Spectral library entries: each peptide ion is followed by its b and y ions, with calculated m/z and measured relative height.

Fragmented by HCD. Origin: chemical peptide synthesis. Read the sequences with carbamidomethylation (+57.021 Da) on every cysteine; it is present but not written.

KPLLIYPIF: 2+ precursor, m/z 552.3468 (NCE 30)
pic 166.086 intensité 0.48 y(1)
pic 226.155 intensité 0.03 b(2)
pic 279.170 intensité 0.03 y(2)
pic 339.239 intensité 0.03 b(3)
pic 364.739 intensité 0.07 b(6) 2+
pic 376.223 intensité 0.12 y(3)
pic 413.265 intensité 0.15 b(7) 2+
pic 452.323 intensité 0.05 b(4)
pic 539.286 intensité 0.05 y(4)
pic 565.407 intensité 0.21 b(5)
pic 728.471 intensité 1.00 b(6)
pic 825.523 intensité 0.07 b(7)
pic 938.607 intensité 0.29 b(8)

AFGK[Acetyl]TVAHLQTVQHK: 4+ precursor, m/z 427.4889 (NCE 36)
pic 147.113 intensité 0.42 y(1)
pic 219.113 intensité 0.34 b(2)
pic 276.134 intensité 0.02 b(3)
pic 284.172 intensité 1.00 y(2)
pic 323.184 intensité 0.03 b(9) 3+
pic 412.230 intensité 0.29 y(3)
pic 446.240 intensité 0.06 b(4)
pic 495.778 intensité 0.60 y(8) 2+
pic 511.299 intensité 0.21 y(4)
pic 531.296 intensité 0.42 y(9) 2+
pic 547.287 intensité 0.03 b(5)
pic 580.830 intensité 0.17 y(10) 2+
pic 612.346 intensité 0.45 y(5)
pic 631.354 intensité 0.41 y(11) 2+
pic 740.405 intensité 0.41 y(6)
pic 744.918 intensité 0.03 y(13) 2+
pic 818.452 intensité 0.07 y(14) 2+
pic 853.489 intensité 0.71 y(7)
pic 990.548 intensité 0.20 y(8)
pic 1061.585 intensité 0.18 y(9)
pic 1160.653 intensité 0.03 y(10)

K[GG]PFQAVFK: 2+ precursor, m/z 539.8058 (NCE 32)
pic 147.113 intensité 0.41 y(1)
pic 294.181 intensité 0.52 y(2)
pic 308.166 intensité 0.02 b(4) 2+
pic 340.198 intensité 0.16 b(2)
pic 343.685 intensité 0.02 b(5) 2+
pic 393.250 intensité 0.09 y(3)
pic 418.737 intensité 0.15 y(7) 2+
pic 464.287 intensité 0.15 y(4)
pic 487.266 intensité 0.13 b(3)
pic 592.345 intensité 0.12 y(5)
pic 615.325 intensité 0.09 b(4)
pic 686.362 intensité 0.26 b(5)
pic 739.414 intensité 0.36 y(6)
pic 785.430 intensité 0.37 b(6)
pic 836.466 intensité 1.00 y(7)
pic 932.499 intensité 0.12 b(7)

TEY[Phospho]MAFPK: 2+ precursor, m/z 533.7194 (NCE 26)
pic 147.113 intensité 0.20 y(1)
pic 231.098 intensité 0.40 b(2)
pic 244.166 intensité 0.63 y(2)
pic 391.234 intensité 0.17 y(3)
pic 462.271 intensité 0.08 y(4)
pic 474.127 intensité 0.14 b(3)
pic 483.196 intensité 0.10 y(7) 2+
pic 593.312 intensité 0.15 y(5)
pic 605.168 intensité 0.04 b(4)
pic 676.205 intensité 0.12 b(5)
pic 823.273 intensité 0.08 b(6)
pic 836.341 intensité 1.00 y(6)
pic 965.384 intensité 0.16 y(7)

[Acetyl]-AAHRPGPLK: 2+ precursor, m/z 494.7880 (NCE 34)
pic 147.113 intensité 0.94 y(1)
pic 185.092 intensité 0.14 b(2)
pic 239.630 intensité 0.08 b(4) 2+
pic 260.197 intensité 0.06 y(2)
pic 288.156 intensité 0.02 b(5) 2+
pic 316.667 intensité 0.61 b(6) 2+
pic 322.151 intensité 0.36 b(3)
pic 357.250 intensité 0.23 y(3)
pic 365.193 intensité 0.70 b(7) 2+
pic 402.746 intensité 1.00 y(7) 2+
pic 414.271 intensité 0.18 y(4)
pic 421.735 intensité 0.55 b(8) 2+
pic 438.264 intensité 0.89 y(8) 2+
pic 478.252 intensité 0.99 b(4)
pic 511.324 intensité 0.97 y(5)
pic 575.305 intensité 0.06 b(5)
pic 632.326 intensité 0.69 b(6)
pic 667.425 intensité 0.75 y(6)
pic 804.484 intensité 0.57 y(7)
pic 842.463 intensité 0.49 b(8)
pic 875.521 intensité 0.22 y(8)

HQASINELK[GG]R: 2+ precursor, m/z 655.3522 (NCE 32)
pic 175.119 intensité 0.14 y(1)
pic 266.125 intensité 0.34 b(2)
pic 530.341 intensité 0.07 y(3)
pic 773.426 intensité 0.13 y(5)
pic 886.510 intensité 0.07 y(6)
pic 973.543 intensité 0.34 y(7)
pic 1044.580 intensité 1.00 y(8)
pic 1172.638 intensité 0.39 y(9)

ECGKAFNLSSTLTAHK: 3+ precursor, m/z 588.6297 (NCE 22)
pic 147.113 intensité 0.15 y(1)
pic 284.172 intensité 0.05 y(2)
pic 290.081 intensité 0.07 b(2)
pic 335.698 intensité 0.15 y(6) 2+
pic 355.209 intensité 0.07 y(3)
pic 379.214 intensité 0.22 y(7) 2+
pic 422.730 intensité 0.17 y(8) 2+
pic 456.257 intensité 0.32 y(4)
pic 460.718 intensité 0.20 b(8) 2+
pic 479.272 intensité 0.15 y(9) 2+
pic 504.234 intensité 0.20 b(9) 2+
pic 569.341 intensité 0.20 y(5)
pic 645.346 intensité 0.15 y(12) 2+
pic 670.388 intensité 0.29 y(6)
pic 737.904 intensité 0.63 y(14) 2+
pic 757.420 intensité 1.00 y(7)
pic 807.345 intensité 0.15 b(7)
pic 809.388 intensité 0.20 b(15) 2+
pic 817.920 intensité 0.07 y(15) 2+
pic 844.452 intensité 0.78 y(8)
pic 920.429 intensité 0.07 b(8)
pic 957.536 intensité 0.07 y(9)

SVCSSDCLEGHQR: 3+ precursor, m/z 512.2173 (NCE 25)
pic 175.119 intensité 0.02 y(1)
pic 187.108 intensité 0.12 b(2)
pic 303.178 intensité 0.01 y(2)
pic 347.138 intensité 0.03 b(3)
pic 497.258 intensité 0.03 y(4)
pic 507.725 intensité 0.03 y(8) 2+
pic 551.241 intensité 0.08 y(9) 2+
pic 594.757 intensité 0.25 y(10) 2+
pic 626.300 intensité 0.03 y(5)
pic 674.772 intensité 1.00 y(11) 2+
pic 724.306 intensité 0.01 y(12) 2+
pic 739.385 intensité 0.02 y(6)
pic 899.415 intensité 0.02 y(7)
pic 1014.442 intensité 0.01 y(8)
pic 1101.474 intensité 0.02 y(9)

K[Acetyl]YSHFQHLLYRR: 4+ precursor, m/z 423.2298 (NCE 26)
pic 175.119 intensité 0.08 y(1)
pic 279.637 intensité 0.06 b(4) 2+
pic 286.508 intensité 0.04 y(6) 3+
pic 304.187 intensité 0.03 y(4) 2+
pic 334.176 intensité 0.05 b(2)
pic 353.171 intensité 0.01 b(5) 2+
pic 360.729 intensité 0.10 y(5) 2+
pic 378.217 intensité 0.12 y(8) 3+
pic 417.201 intensité 0.03 b(6) 2+
pic 421.208 intensité 0.04 b(3)
pic 423.904 intensité 0.64 y(9) 3+
pic 429.259 intensité 0.37 y(6) 2+
pic 452.914 intensité 1.00 y(10) 3+
pic 485.730 intensité 0.03 b(7) 2+
pic 493.288 intensité 0.36 y(7) 2+
pic 494.283 intensité 0.06 y(3)
pic 505.933 intensité 0.02 b(11) 3+
pic 507.269 intensité 0.96 y(11) 3+
pic 542.272 intensité 0.01 b(8) 2+
pic 558.267 intensité 0.10 b(4)
pic 566.822 intensité 0.84 y(8) 2+
pic 607.367 intensité 0.04 y(4)
pic 635.352 intensité 0.19 y(9) 2+
pic 678.868 intensité 0.14 y(10) 2+
pic 705.336 intensité 0.02 b(5)
pic 833.394 intensité 0.02 b(6)

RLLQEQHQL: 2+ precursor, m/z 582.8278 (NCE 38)
pic 132.102 intensité 0.04 y(1)
pic 256.171 intensité 0.02 b(4) 2+
pic 260.160 intensité 0.05 y(2)
pic 270.192 intensité 0.03 b(2)
pic 320.692 intensité 0.04 b(5) 2+
pic 383.277 intensité 0.11 b(3)
pic 397.219 intensité 0.06 y(3)
pic 453.251 intensité 0.19 b(7) 2+
pic 511.335 intensité 0.19 b(4)
pic 517.281 intensité 0.10 b(8) 2+
pic 640.378 intensité 0.57 b(5)
pic 768.436 intensité 1.00 b(6)
pic 905.495 intensité 0.30 b(7)

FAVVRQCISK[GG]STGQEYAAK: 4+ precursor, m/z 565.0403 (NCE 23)
pic 147.113 intensité 0.04 y(1)
pic 218.150 intensité 0.01 y(2)
pic 219.113 intensité 0.28 b(2)
pic 287.179 intensité 0.01 b(5) 2+
pic 289.187 intensité 0.01 y(3)
pic 318.181 intensité 0.05 b(3)
pic 431.224 intensité 0.02 b(7) 2+
pic 452.250 intensité 0.03 y(4)
pic 487.766 intensité 0.01 b(8) 2+
pic 531.282 intensité 0.01 b(9) 2+
pic 559.623 intensité 0.07 b(14) 3+
pic 581.293 intensité 0.04 y(5)
pic 598.799 intensité 0.03 y(10) 2+
pic 614.304 intensité 0.07 y(15) 3+
pic 642.315 intensité 0.12 y(11) 2+
pic 647.327 intensité 0.30 y(16) 3+
pic 680.349 intensité 0.92 y(17) 3+
pic 680.670 intensité 1.00 b(17) 3+
pic 695.867 intensité 0.01 b(11) 2+
pic 698.857 intensité 0.02 y(12) 2+
pic 704.029 intensité 0.33 y(18) 3+
pic 704.349 intensité 0.41 b(18) 3+
pic 709.352 intensité 0.04 y(6)
pic 766.373 intensité 0.06 y(7)
pic 861.440 intensité 0.02 b(7)
pic 867.421 intensité 0.04 y(8)
pic 954.453 intensité 0.06 y(9)

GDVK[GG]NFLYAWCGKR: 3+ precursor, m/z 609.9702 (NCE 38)
pic 173.056 intensité 0.05 b(2)
pic 175.119 intensité 0.38 y(1)
pic 260.637 intensité 0.05 y(4) 2+
pic 272.124 intensité 0.03 b(3)
pic 303.214 intensité 0.05 y(2)
pic 353.676 intensité 0.11 y(5) 2+
pic 360.235 intensité 0.28 y(3)
pic 389.195 intensité 0.09 y(6) 2+
pic 470.727 intensité 0.07 y(7) 2+
pic 514.262 intensité 0.10 b(4)
pic 520.266 intensité 0.71 y(4)
pic 527.269 intensité 0.04 y(8) 2+
pic 600.803 intensité 0.03 y(9) 2+
pic 628.305 intensité 0.07 b(5)
pic 657.824 intensité 0.03 y(10) 2+
pic 706.345 intensité 0.88 y(5)
pic 775.373 intensité 0.14 b(6)
pic 777.382 intensité 1.00 y(6)
pic 778.893 intensité 0.03 y(11) 2+
pic 888.457 intensité 0.06 b(7)
pic 940.446 intensité 0.99 y(7)
pic 1051.521 intensité 0.01 b(8)
pic 1053.530 intensité 0.22 y(8)
pic 1122.558 intensité 0.01 b(9)
pic 1200.598 intensité 0.10 y(9)
pic 1314.641 intensité 0.08 y(10)

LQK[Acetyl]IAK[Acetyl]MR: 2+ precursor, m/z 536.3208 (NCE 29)
pic 175.119 intensité 0.06 y(1)
pic 242.150 intensité 0.29 b(2)
pic 306.159 intensité 0.07 y(2)
pic 412.255 intensité 0.35 b(3)
pic 415.749 intensité 0.14 y(6) 2+
pic 476.265 intensité 0.13 y(3)
pic 479.779 intensité 0.12 y(7) 2+
pic 525.340 intensité 0.05 b(4)
pic 547.302 intensité 0.51 y(4)
pic 660.386 intensité 0.59 y(5)
pic 830.492 intensité 1.00 y(6)
pic 958.550 intensité 0.04 y(7)

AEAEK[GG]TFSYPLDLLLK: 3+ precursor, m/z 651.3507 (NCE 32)
pic 147.113 intensité 0.10 y(1)
pic 201.087 intensité 0.37 b(2)
pic 260.197 intensité 0.09 y(2)
pic 272.124 intensité 0.07 b(3)
pic 373.281 intensité 0.08 y(3)
pic 406.268 intensité 0.52 y(7) 2+
pic 486.365 intensité 0.08 y(4)
pic 487.800 intensité 0.04 y(8) 2+
pic 601.392 intensité 0.12 y(5)
pic 643.305 intensité 0.06 b(5)
pic 714.476 intensité 0.15 y(6)
pic 744.352 intensité 0.05 b(6)
pic 776.443 intensité 0.03 y(12) 2+
pic 811.529 intensité 1.00 y(7)
pic 974.592 intensité 0.10 y(8)
pic 978.453 intensité 0.11 b(8)
pic 1061.624 intensité 0.15 y(9)
pic 1141.516 intensité 0.05 b(9)
pic 1208.693 intensité 0.08 y(10)
pic 1309.740 intensité 0.06 y(11)